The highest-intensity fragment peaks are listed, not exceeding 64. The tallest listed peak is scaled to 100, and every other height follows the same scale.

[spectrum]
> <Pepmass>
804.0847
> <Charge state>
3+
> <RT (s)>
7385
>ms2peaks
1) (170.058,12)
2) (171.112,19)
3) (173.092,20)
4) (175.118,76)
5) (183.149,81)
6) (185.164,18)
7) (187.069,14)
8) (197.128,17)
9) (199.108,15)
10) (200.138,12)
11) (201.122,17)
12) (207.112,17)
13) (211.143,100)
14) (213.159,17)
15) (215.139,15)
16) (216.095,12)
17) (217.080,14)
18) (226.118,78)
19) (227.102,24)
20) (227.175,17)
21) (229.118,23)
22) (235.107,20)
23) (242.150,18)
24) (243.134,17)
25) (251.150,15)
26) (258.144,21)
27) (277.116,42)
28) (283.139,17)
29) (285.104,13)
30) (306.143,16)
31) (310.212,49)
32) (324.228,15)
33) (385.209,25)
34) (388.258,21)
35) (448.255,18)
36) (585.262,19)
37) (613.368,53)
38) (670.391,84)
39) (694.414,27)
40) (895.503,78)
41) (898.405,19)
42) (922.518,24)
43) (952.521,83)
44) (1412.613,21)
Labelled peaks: 670.39 y6; 952.52 y9; 895.50 y8; 613.37 y5; 310.21 int. PLV; 694.41 b7; 385.21 b4; 388.26 y3; 258.14 y2-17; 171.11 b2; 448.26 y8(2+); 283.14 int. GPQ
Peptide candidates:
1) LGVDPLVFELDEMGPQGPQLQK, fairly high
Mods: none
Precursor error: +3.0 ppm
Explained intensity: 37%
Bonds covered: 8 of 21
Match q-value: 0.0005
Source protein: Glutaredoxin domain-containing protein (LOC100305906, C6SX42)
Residues: 95-116
Taxon: Glycine max
Neutral mass: 2409.232 Da
Order not fixed by the main ion series: L1-G2, V3-D4, P5-V7, F8-M13, P15-Q16, P18-Q19, L20-K22

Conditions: The sample derives from Glycine max. Experimental condition: material: leaf; setting: growth chamber, vermiculite; time: 28 days after planting. Cleavage enzyme: trypsin. The instrument was Q Exactive HF.